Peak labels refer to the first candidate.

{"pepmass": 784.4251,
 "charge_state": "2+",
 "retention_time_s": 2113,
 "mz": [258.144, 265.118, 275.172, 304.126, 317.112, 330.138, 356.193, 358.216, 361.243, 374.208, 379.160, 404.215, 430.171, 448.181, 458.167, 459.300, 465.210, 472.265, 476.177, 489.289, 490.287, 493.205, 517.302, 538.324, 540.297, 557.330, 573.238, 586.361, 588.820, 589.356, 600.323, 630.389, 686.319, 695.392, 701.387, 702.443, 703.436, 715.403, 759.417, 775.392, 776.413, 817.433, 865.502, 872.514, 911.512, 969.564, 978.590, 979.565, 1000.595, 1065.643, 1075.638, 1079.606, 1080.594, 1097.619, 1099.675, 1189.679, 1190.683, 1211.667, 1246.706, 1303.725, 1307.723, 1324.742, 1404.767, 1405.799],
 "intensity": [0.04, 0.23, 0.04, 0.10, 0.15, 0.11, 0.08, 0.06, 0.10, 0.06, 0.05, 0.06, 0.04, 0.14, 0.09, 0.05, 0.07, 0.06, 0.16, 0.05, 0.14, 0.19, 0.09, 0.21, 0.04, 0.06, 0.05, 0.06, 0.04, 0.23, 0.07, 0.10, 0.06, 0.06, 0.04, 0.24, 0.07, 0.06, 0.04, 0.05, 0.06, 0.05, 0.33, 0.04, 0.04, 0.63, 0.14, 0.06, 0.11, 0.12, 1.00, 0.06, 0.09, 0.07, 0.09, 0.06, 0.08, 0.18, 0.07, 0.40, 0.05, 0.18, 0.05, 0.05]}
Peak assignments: 361.24 is y3 +TLK; 490.29 is y4 +E; 589.36 is y5 +V; 702.44 is y6 +I; 865.50 is y7 +Y; 978.59 is y8 +L; 1075.64 is y9 +P; 538.32 is y9++; 1189.68 is y10 +N; 1246.71 is y11 +G; 1303.73 is y12 +G; 1404.77 is y13 +T; 265.12 is b2 +YT; 379.16 is b4 +GG; 493.21 is b5 +N; 304.13 is b3-H2O; 476.18 is b5-NH3; 573.24 is b6-NH3; 686.32 is b7-NH3; 465.21 is a5; 330.14 is int(TGGN); 374.21 is int(PLY); 586.36 is int(PLYIV); 715.40 is int(PLYIVE); 1190.68 is y10 isotope
Interpretation: YTGGNPLYIVETLK [99%]
Mods: none | Chemical formula: C73H114N16O22 | Calculated monoisotopic mass: 1566.8294 Da | Intensity explained: 55% | Backbone bonds with an ion: 11 of 13 | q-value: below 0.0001 | Source protein: Bacterial transcriptional activator domain-containing protein (MXAN_3497, Q1D6N2) | Location: 509-522
Likely also present: MILNQPLEILEQK, 2+, precursor 784.94. Ions: 275.17 is y2; 358.22 is b3; 404.22 is y3; 517.30 is y4; 872.51 is y7; 969.56 is y8; 1097.62 is y9; 1211.67 is y10; 1324.74 is y11

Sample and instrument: Sample organism: Myxococcus xanthus DK 1622. Proteins were proteolysed with trypsin. Acquisition: HCD on Orbitrap Exploris 480.